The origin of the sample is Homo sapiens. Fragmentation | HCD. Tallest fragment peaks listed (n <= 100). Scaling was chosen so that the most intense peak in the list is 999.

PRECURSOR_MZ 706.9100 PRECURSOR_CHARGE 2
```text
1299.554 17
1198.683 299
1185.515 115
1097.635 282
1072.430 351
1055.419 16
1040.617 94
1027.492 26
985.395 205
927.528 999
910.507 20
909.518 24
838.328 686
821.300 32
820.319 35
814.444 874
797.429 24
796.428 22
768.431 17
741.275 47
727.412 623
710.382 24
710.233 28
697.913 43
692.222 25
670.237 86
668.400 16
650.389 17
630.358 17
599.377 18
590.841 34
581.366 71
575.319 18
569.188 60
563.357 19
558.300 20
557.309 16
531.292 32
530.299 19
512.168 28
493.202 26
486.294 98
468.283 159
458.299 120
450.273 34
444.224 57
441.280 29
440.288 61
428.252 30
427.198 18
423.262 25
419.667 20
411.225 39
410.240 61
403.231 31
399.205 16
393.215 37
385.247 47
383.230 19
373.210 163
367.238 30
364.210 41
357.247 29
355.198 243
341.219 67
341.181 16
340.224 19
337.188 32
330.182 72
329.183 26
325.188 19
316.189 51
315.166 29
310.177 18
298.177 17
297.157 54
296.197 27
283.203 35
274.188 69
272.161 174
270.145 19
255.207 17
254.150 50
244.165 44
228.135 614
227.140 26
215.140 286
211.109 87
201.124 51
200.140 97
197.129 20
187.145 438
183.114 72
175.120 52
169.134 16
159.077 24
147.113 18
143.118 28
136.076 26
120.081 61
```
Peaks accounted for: 175.120 y1; 274.188 y2; 403.231 y3; 531.292 y4; 630.358 y5; 727.412 y6; 364.210 y6++; 814.444 y7; 927.528 y8; 1040.617 y9; 1097.635 y10; 1198.683 y11; 215.140 b2; 316.189 b3; 373.210 b4; 486.294 b5; 599.377 b6; 710.382 y6-NH3; 796.428 y7-H2O; 909.518 y8-H2O; 910.507 y8-NH3; 590.841 y11-H2O++; 197.129 b2-H2O; 298.177 b3-H2O; 355.198 b4-H2O; 468.283 b5-H2O; 581.366 b6-H2O; 668.400 b7-H2O; 187.145 a2; 458.299 a5; 159.077 internal TG; 183.114 internal LS-H2O; 200.140 internal VQ-CO; 201.124 internal LS; 228.135 internal VQ; 254.150 internal LTG-H2O; 272.161 internal LTG; 325.188 internal PVQ; 385.247 internal LTGI
Ranked matches:
#1 TLTGILSPVQEVR 0.99
Modifications: none
Chemical formula: C62H109N17O20
Precursor error: +1.4 ppm
Cleavages seen: 11 of 12
Protein's organism: Homo sapiens
Stretches of unproven order: T1-L2